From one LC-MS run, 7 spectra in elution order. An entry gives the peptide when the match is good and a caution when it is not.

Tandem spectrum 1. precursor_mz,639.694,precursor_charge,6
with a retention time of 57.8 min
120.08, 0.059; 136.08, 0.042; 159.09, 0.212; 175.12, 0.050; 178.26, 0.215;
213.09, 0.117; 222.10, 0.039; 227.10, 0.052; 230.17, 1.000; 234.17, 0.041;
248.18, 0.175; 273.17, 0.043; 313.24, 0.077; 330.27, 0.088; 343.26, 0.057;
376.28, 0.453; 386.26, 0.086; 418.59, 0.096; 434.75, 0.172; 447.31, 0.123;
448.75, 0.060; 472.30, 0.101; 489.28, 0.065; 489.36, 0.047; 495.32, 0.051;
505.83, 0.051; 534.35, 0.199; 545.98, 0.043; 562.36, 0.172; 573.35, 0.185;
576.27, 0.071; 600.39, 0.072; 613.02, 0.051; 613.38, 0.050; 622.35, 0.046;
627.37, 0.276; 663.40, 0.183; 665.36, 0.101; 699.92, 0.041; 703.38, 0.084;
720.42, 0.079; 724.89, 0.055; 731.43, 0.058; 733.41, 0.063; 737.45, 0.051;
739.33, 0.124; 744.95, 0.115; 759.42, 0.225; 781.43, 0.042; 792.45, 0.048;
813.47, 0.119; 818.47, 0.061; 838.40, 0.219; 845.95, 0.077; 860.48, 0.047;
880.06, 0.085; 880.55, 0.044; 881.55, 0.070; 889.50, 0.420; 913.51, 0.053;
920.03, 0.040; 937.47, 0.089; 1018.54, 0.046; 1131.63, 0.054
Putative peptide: (tmt)-IETWHK(tmt)PDLGTQENVHK(tmt)LEPETWK(tmt) selected as M+1
Probability correct: 99%
Formula: C164[13C]16H279N39[15N]4O48
Bonds covered: 20 of 23
Ion assignments:
whole tag 230.17
y1 376.28
y5 889.50
b6++ 627.37
b4 759.42
W immonium 159.09
b3 573.35
y3 663.40
y2 562.36
y9++ 813.47
int PD 213.09
y8++ 744.95
b2 472.30
b13+++ 665.36
b6+++ 418.59
b14+++ 703.38
int K(tmt)LE 600.39
b8+++ 489.28
b8++ 733.41
b10++ 818.47
b5++ 448.75
a4 731.43
b1 343.26
y7 1131.63
int EP 227.10
int HK(tmt) 495.32
int HK(tmt)LE 737.45
y4 792.45
y6 1018.54
b12+++ 622.35
b10+++ 545.98
y2-NH3++ 273.17
y11++ 920.03

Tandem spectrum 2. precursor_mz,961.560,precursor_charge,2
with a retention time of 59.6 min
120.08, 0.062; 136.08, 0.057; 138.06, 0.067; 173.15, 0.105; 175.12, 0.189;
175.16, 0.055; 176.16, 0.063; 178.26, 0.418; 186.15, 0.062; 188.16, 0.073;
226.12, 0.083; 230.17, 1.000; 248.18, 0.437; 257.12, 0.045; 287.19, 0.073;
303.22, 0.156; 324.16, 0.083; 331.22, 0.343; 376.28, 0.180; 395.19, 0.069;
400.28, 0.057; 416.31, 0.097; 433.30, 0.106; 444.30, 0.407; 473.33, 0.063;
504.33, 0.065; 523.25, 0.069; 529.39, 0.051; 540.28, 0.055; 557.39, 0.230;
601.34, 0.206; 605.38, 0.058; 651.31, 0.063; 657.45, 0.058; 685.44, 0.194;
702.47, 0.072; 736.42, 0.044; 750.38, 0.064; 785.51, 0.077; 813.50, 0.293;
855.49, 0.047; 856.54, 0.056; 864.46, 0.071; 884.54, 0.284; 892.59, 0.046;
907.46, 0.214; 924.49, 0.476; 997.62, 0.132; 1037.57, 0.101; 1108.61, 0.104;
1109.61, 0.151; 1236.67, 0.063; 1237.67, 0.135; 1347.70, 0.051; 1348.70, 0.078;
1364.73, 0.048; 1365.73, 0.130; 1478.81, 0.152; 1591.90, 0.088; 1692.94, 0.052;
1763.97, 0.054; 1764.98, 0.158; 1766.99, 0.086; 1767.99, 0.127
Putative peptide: (tmt)-TLLQQALPPEAQQVR selected as M+1
Probability correct: 99%
Formula: C82[13C]4H146N23[15N]O25
Bonds covered: 9 of 14
Ion assignments:
whole tag 230.17
y8 924.49
b2 444.30
b1 331.22
b5 813.50
b6 884.54
b3 557.39
y8-NH3 907.46
y5 601.34
b4 685.44
y1 175.12
a1 303.22
y10 isotope 1109.61
y11 isotope 1237.67
b7 997.62
y12 isotope 1365.73
y10 1108.61
y9 1037.57
a2 416.31
int PPE 324.16
y12-NH3 isotope 1348.70
a5 785.51
int PPEA 395.19
int PPEAQ 523.25
y11 1236.67
int PPEAQQ 651.31
a4 657.45
a6 856.54
a3 529.39
y12-NH3 1347.70
y12 1364.73
int QQ 257.12

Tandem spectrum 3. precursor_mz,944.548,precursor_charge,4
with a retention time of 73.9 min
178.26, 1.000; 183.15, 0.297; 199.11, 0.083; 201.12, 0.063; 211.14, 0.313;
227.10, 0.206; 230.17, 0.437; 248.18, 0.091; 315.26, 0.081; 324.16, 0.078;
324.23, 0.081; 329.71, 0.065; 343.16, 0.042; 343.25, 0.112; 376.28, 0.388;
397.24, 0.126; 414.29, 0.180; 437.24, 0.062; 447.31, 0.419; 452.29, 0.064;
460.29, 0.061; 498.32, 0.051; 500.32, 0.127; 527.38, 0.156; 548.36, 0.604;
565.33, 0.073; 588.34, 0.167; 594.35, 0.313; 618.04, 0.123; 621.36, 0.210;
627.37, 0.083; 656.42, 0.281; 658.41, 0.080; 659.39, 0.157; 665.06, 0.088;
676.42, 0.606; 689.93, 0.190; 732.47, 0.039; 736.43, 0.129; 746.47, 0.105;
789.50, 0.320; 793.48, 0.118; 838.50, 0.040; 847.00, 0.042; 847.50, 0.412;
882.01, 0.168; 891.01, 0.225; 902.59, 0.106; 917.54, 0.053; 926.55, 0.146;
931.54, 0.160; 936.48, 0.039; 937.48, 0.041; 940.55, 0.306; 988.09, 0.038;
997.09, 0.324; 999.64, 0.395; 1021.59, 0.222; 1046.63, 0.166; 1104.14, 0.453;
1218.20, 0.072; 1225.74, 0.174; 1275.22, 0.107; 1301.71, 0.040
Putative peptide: (tmt)-IAIEHLDK(tmt)ISDSVLVDINDPEPLIQTAK(tmt) selected as M+1
Probability correct: 98%
Formula: C161[13C]12H288N37[15N]3O52
Bonds covered: 22 of 27
Protein: T-complex protein 1 subunit epsilon (Cct5, G3H7K5)
Ion assignments:
y4 676.42
y3 548.36
b16++ 1104.14
whole tag 230.17
y2 447.31
b11++ 847.50
y7 999.64
y1 376.28
b14++ 997.09
y5 789.50
int PL 211.14
b12+++ 594.35
b13++ 940.55
int PL-CO 183.15
b4 656.42
b12++ 891.01
b7 1021.59
int PE 227.10
b8++ 689.93
b2 414.29
y9 1225.74
b12-H2O++ 882.01
b15++ 1046.63
b13-H2O++ 931.54
y4-NH3 659.39
b3 527.38
b16+++ 736.43
y7++ 500.32
b5++ 397.24
b5 793.48
b1 343.25
b19++ 1275.22
y6 902.59
b9++ 746.47
b14+++ 665.06
int PE-CO 199.11
b13+++ 627.37
a1 315.26
int PLI 324.23
y4-H2O 658.41
int PEP 324.16
b11+++ 565.33
y4-H2O++ 329.71
int PLIQ 452.29
int IS 201.12
int PEPL 437.24
b8+++ 460.29
int DIN 343.16
b11-H2O++ 838.50
b14-H2O++ 988.09

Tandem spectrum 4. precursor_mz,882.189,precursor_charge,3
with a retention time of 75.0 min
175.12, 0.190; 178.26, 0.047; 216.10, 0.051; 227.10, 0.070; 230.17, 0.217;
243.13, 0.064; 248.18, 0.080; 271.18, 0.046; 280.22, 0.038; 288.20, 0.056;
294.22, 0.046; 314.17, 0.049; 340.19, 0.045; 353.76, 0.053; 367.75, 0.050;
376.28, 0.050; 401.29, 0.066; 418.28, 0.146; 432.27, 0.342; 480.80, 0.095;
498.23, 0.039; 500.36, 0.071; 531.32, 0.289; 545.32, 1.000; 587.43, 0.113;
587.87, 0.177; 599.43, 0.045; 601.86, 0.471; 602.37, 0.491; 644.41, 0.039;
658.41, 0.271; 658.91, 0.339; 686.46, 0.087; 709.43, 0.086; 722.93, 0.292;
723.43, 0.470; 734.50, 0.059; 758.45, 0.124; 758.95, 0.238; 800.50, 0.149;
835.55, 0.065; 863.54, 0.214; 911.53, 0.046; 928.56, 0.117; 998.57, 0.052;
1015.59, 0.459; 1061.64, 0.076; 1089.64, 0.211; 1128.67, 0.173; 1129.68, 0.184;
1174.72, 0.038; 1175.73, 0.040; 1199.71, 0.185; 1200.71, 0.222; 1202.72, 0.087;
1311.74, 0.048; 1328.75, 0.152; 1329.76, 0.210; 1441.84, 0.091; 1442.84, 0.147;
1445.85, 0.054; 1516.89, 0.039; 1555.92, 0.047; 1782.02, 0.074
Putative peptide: (tmt)-K(tmt)FEPEILEAISQNSVVIIR selected as M+1
Probability correct: 99%
Formula: C115[13C]8H205N27[15N]2O34
Bonds covered: 18 of 18
Ion assignments:
b5++ 545.32
b6++ isotope 602.37
b6++ 601.86
b8++ isotope 723.43
y9 1015.59
b3++ 432.27
b7++ isotope 658.91
b8++ 722.93
b7++ 658.41
b9++ isotope 758.95
y11 isotope 1200.71
whole tag 230.17
b3 863.54
b5 1089.64
y12 isotope 1329.76
y1 175.12
y11 1199.71
y10 isotope 1129.68
y10 1128.67
y12 1328.75
y7 800.50
y13 isotope 1442.84
b9++ 758.45
y8 928.56
b1 587.43
b4++ 480.80
y13 1441.84
y6 686.46
b6 1202.72
a5 1061.64
y4 500.36
int EP 227.10
y3 401.29
a3 835.55
int EI 243.13
b2 734.50
y2 288.20
y9-NH3 998.57
int SQ 216.10
b2++ 367.75
int LEA 314.17
y8-NH3 911.53
y2-NH3 271.18
b1++ 294.22
y5 599.43
int PEI 340.19
a6 isotope 1175.73
a6 1174.72

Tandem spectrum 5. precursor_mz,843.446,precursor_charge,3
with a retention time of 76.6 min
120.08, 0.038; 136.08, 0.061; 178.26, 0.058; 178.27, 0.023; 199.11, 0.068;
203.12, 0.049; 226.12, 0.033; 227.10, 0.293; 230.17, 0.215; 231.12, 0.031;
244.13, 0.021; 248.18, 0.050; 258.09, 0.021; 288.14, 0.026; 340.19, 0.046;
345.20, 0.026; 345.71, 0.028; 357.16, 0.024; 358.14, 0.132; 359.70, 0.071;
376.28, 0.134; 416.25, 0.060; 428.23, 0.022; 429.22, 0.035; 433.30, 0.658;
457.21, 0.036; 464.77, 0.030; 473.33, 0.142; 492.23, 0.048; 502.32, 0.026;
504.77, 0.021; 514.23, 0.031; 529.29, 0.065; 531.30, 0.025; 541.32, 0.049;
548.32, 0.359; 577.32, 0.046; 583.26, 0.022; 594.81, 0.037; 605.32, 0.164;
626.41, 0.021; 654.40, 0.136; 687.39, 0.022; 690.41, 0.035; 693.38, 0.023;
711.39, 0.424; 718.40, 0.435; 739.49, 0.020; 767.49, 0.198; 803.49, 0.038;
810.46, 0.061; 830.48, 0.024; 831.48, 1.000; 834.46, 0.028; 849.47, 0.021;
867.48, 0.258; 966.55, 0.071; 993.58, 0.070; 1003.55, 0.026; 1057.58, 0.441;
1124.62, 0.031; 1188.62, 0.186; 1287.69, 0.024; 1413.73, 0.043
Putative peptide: (tmt)-DM(ox)IILPEMVGSMVGVYN(deam)GK(tmt)
Probability correct: 99%
Formula: C106[13C]8H188N22[15N]2O33S3
Bonds covered: 15 of 18
Ion assignments:
b5 831.48
y2 433.30
b7 1057.58
b4 718.40
y4 711.39
y3 548.32
int PE 227.10
y6 867.48
whole tag 230.17
b5-CH4SO 767.49
b8 1188.62
b3 605.32
b4-CH4SO 654.40
y1 376.28
int PEM 358.14
y7 966.55
b7-CH4SO 993.58
int PE-CO 199.11
y5 810.46
Y immonium 136.08
b3-CH4SO 541.32
int MV-CO 203.12
b2 492.23
a3 577.32
int LPE 340.19
b11-H2O 1413.73
a5 803.49
int PEMV 457.21
a4 690.41
int VGS-H2O 226.12
int PEMVG 514.23
int MV 231.12
b8-CH4SO 1124.62
int MVG 288.14
b1 345.20
y3-NH3 531.30
b9 1287.69
y4-H2O 693.38
b2-CH4SO 428.23
int VGS 244.13

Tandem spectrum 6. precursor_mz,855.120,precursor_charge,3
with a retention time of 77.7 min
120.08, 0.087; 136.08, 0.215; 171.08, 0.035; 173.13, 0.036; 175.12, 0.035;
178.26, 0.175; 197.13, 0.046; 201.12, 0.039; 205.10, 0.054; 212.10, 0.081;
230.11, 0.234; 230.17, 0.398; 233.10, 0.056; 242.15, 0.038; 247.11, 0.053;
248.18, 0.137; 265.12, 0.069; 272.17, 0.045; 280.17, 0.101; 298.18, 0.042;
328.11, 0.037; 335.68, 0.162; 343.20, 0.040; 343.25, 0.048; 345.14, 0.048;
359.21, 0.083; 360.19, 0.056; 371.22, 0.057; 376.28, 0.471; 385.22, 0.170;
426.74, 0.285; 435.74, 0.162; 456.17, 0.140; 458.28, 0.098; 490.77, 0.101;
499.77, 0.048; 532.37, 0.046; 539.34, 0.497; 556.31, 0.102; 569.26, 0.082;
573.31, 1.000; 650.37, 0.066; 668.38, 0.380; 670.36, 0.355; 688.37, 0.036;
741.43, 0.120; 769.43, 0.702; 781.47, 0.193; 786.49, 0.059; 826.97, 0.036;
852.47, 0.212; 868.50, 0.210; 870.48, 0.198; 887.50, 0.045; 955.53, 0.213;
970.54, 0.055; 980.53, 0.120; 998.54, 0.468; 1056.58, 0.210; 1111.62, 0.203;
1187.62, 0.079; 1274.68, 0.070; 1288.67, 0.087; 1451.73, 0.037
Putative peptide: (tmt)-EVDPVTQLYTMTSSLEYK(tmt) selected as M+1
Probability correct: 99%
Formula: C109[13C]8H186N22[15N]2O37S
Bonds covered: 17 of 17
Ion assignments:
b3 573.31
b5 769.43
y2 539.34
y1 376.28
b7 998.54
whole tag 230.17
y3 668.38
b4 670.36
int TQ 230.11
Y immonium 136.08
y6 955.53
b6-H2O 852.47
y5 868.50
y7 1056.58
b8 1111.62
b6 870.48
y4 781.47
b7-H2O 980.53
a5 741.43
int PVT-H2O 280.17
b2 458.28
y9 1288.67
b1 359.21
int TQ-H2O 212.10
y8 1187.62
b9 1274.68
int YT 265.12
y3-H2O 650.37
int TM 233.10
a7 970.54
int TM-CO 205.10
int YT-H2O 247.11
int PV 197.13
int PVT 298.18
int TQL 343.20
int VT 201.12
int QL 242.15
y10 1451.73
int VT-CO 173.13

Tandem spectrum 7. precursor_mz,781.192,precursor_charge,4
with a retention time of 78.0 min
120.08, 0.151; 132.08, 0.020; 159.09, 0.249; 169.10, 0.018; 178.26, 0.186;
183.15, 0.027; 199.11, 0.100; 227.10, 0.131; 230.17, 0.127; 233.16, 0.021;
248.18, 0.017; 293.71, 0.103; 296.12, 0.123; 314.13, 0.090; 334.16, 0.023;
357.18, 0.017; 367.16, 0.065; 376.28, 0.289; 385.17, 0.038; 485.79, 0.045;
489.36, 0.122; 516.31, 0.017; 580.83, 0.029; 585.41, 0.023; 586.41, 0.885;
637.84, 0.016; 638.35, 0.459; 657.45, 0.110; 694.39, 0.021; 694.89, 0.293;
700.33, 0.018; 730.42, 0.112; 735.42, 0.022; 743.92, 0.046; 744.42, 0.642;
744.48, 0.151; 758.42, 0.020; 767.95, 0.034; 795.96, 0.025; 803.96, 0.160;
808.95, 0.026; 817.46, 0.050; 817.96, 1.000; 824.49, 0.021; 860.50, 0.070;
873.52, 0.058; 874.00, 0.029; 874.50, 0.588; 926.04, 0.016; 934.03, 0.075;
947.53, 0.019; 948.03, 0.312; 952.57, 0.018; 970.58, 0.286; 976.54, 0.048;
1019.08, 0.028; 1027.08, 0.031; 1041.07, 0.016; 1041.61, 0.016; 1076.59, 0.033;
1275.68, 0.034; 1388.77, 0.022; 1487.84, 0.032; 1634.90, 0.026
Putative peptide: (tmt)-ESK(succ)K(tmt)EDLVFIFWAPESAPLK(tmt)
Probability correct: 70%
Ion assignments:
b9++ 817.96
y3 586.41
b8++ 744.42
b10++ 874.50
b6++ 638.35
b11++ 948.03
b7++ 694.89
y1 376.28
y7 970.58
W immonium 159.09
y5 744.48
F immonium 120.08
int PE 227.10
whole tag 230.17
int PES-H2O 296.12
y2 489.36
y4 657.45
y3++ 293.71
int PE-CO 199.11
int PES 314.13
y6 873.52
y7++ 485.79
int APES 385.17
b6 1275.68
b13++ 1076.59
b8 1487.84
b5++ 580.83
b9-H2O++ 808.95
b9 1634.90
int FW 334.16
b8-H2O++ 735.42
b7 1388.77
b12+++ 694.39
int AP 169.10
y7-H2O 952.57
b4++ 516.31
y8 1041.61
b12++ 1041.07

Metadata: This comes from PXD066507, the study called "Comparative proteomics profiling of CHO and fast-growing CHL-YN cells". The sample analysed here came from Cricetulus griseus. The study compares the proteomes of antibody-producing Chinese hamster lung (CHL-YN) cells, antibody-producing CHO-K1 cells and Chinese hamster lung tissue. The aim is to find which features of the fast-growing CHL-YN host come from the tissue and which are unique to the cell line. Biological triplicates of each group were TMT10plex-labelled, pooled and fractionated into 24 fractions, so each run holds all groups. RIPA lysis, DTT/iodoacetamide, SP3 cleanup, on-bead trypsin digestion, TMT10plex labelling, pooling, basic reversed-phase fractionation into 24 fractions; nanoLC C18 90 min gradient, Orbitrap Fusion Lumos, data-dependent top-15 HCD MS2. Conditions of this sample: tmt channels: CHO-K1-IgG cells, CHL-YN-IgG cells, lung tissue (triplicates); fraction: 12. The proteins had been digested by trypsin. The instrument in this experiment was Orbitrap Fusion Lumos; ions were fragmented by HCD.